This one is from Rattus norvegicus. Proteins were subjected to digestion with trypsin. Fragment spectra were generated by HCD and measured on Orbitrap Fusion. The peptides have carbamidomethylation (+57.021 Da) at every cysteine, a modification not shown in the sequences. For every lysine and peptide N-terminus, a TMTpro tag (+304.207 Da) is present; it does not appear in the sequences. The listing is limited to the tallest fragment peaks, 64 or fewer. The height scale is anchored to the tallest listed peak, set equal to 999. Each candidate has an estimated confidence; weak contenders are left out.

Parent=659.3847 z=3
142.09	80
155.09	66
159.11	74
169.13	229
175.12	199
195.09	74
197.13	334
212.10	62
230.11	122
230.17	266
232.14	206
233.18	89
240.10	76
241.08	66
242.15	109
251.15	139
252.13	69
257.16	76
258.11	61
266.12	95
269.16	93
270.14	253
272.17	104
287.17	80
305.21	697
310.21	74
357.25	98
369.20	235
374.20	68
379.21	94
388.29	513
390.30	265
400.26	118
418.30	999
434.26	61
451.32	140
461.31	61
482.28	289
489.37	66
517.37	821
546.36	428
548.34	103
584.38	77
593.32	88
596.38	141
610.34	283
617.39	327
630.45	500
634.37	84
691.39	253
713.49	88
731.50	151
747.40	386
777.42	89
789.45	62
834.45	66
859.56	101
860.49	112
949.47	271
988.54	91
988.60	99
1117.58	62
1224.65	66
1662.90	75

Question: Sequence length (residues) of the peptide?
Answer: 14 residues in total.

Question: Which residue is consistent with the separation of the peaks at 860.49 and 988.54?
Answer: The residue matching the gap of 128.05 is glutamine (Q), residue mass 128.06.

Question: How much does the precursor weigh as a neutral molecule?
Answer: 1975.132 Da, where the mass equals 3 times (m/z − 1.00728).

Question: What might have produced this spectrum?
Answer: LVLTQEQLHQLHGR - 0.99

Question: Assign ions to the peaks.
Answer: 175.12 -> y(1)+, 195.09 -> int HG, 212.10 -> int TQ-H2O, 230.11 -> int TQ, 232.14 -> y(2)+, 240.10 -> int QE-H2O, 242.15 -> int QL, 251.15 -> int LH, 258.11 -> int QE, 266.12 -> int HQ, 305.21 -> intact tag, 369.20 -> y(3)+, 374.20 -> y(6)++, 379.21 -> int QLH, 390.30 -> a(1)+, 418.30 -> b(1)+, 482.28 -> y(4)+, 489.37 -> a(2)+, 517.37 -> b(2)+, 593.32 -> y(5)-NH3+, 610.34 -> y(5)+, 630.45 -> b(3)+, 713.49 -> b(4)-H2O+, 731.50 -> b(4)+, 747.40 -> y(6)+, 859.56 -> b(5)+, 860.49 -> y(7)+, 988.54 -> y(8)+, 988.60 -> b(6)+, 1117.58 -> y(9)+

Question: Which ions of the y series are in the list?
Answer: y1, y2, y3, y4, y5, y6, y7, y8 and y9.